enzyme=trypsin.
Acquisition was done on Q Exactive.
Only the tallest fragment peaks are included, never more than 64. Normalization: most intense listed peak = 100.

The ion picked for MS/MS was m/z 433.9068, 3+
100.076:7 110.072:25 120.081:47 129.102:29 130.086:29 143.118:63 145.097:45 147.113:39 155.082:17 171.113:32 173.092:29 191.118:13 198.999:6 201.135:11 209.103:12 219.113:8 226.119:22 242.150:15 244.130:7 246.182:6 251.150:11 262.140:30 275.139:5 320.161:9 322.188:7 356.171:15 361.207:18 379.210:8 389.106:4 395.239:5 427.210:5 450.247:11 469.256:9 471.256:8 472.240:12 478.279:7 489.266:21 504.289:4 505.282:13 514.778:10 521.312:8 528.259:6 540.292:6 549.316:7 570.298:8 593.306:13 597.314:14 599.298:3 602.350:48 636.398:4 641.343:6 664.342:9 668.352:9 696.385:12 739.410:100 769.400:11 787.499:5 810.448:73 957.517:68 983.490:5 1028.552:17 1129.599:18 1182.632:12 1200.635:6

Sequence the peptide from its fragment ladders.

The precursor ion (m/z 433.9068, charge 3+) has a neutral mass of 1298.699 Da.

The y-ion series, read from the C-terminus, with a start of 19.018 (water plus a proton):
y1 147.113: +128.095 = K
y2 262.140: +115.027 = D
y3 361.207: +99.067 = V
y4 489.266: +128.059 = Q
y5 602.350: +113.084 = L/I
y6 739.410: +137.060 = H
y7 810.448: +71.038 = A
y8 957.517: +147.069 = F
y9 1028.552: +71.035 = A
y10 1129.599: +101.047 = T
y11 1200.635: +71.036 = A
Remaining mass between the last y ion and MH+: 99.07 = V

Spectrum assigned to VATAFAHLQVDK (calc. 1298.698 Da). The ladders do not distinguish L from I.

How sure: secure
Identified fragments: 739.410 y6, 810.448 y7, 957.517 y8, 143.118 a2, 602.350 y5, 120.081 Imm-F, 145.097 AT-CO internal, 147.113 y1, 171.113 b2, 262.140 y2, 130.086 y1-NH3, 129.102 y1-H2O, 173.092 AT internal, 110.072 Imm-H, 489.266 y4, 361.207 y3, 1129.599 y10, 1028.552 y9, 155.082 AT-H2O internal, 242.150 LQ internal, 356.171 FAH internal, 191.118 AF-CO internal, 472.240 y4-NH3, 1182.632 y11-H2O, 209.103 AH internal, 450.247 AHLQ internal, 251.150 HL internal, 514.778 y9^2+, 320.161 TAF internal, 469.256 FAHL internal, 471.256 y4-H2O, 379.210 HLQ internal, 219.113 AF internal, 478.279 HLQV internal, 322.188 AHL internal, 244.130 y2-H2O, 1200.635 y11, 427.210 AFAH internal